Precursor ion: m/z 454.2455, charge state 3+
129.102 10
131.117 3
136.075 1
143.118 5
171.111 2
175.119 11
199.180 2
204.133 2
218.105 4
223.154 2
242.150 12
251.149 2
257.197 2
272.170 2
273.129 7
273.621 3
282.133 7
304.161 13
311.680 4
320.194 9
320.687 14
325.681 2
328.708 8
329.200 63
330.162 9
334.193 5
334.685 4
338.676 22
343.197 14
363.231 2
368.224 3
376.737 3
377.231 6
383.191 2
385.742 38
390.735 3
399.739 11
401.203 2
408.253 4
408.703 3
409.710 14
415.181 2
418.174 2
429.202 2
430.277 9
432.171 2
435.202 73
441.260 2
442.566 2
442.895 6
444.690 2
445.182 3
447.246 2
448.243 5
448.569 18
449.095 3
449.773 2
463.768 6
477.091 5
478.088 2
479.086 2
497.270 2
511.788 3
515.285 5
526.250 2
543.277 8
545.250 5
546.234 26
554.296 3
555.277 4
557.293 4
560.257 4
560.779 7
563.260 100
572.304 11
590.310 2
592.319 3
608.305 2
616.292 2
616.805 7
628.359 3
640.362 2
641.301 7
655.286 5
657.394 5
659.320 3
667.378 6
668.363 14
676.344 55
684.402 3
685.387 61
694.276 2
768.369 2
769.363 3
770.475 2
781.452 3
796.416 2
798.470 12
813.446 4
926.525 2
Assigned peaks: {"129.102": "b2²⁺", "143.118": "internal-GI-CO", "171.111": "internal-GI", "175.119": "y1", "218.105": "y3²⁺", "242.150": "internal-LQ", "257.197": "b2", "273.129": "y4-H2O²⁺", "273.621": "y4-NH3²⁺", "282.133": "y4²⁺", "304.161": "y2", "330.162": "y5-NH3²⁺", "334.193": "b6-H2O²⁺", "334.685": "b6-NH3²⁺", "338.676": "y5²⁺", "343.197": "b6²⁺", "368.224": "b3-H2O", "390.735": "b7-H2O²⁺", "399.739": "b7²⁺", "418.174": "y3-NH3", "435.202": "y3", "448.243": "parent-H2O³⁺", "448.569": "parent-NH3³⁺", "463.768": "b8²⁺", "497.270": "b4-H2O", "515.285": "b4", "545.250": "y4-H2O", "546.234": "y4-NH3", "554.296": "b5-H2O", "555.277": "b5-NH3", "563.260": "y4", "572.304": "b5", "608.305": "y10-NH3²⁺", "657.394": "a6", "659.320": "y5-NH3", "667.378": "b6-H2O", "668.363": "b6-NH3", "676.344": "y5", "685.387": "b6", "770.475": "a7", "781.452": "b7-NH3", "798.470": "b7", "926.525": "b8"}
Match: KKEQ[Deamidated]GILQMER, 0.95
Mods: deamidation on Q4
Matched intensity: 65%
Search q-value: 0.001
Source protein: Pre-mRNA-splicing factor ATP-dependent RNA helicase-like protein cdc28 (cdc28, Q10752)
Position in protein: 82-92
Taxon: Schizosaccharomyces pombe

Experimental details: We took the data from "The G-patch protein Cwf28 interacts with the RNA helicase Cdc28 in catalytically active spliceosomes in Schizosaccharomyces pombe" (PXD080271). The specimen is from Schizosaccharomyces pombe. Sample details: strain: h- cwf28-TAP::KanMX4; genotype: Cwf28 C-terminally TAP-tagged; material: tandem affinity purification eluate from cells; treatment: bait: Cwf28-TAP; medium: YE + 5S, 32 °C; extract: tandem affinity purification, tryptic digest. enzyme=trypsin. The fragmentation method was HCD, and the measurements were made on LTQ Orbitrap Elite.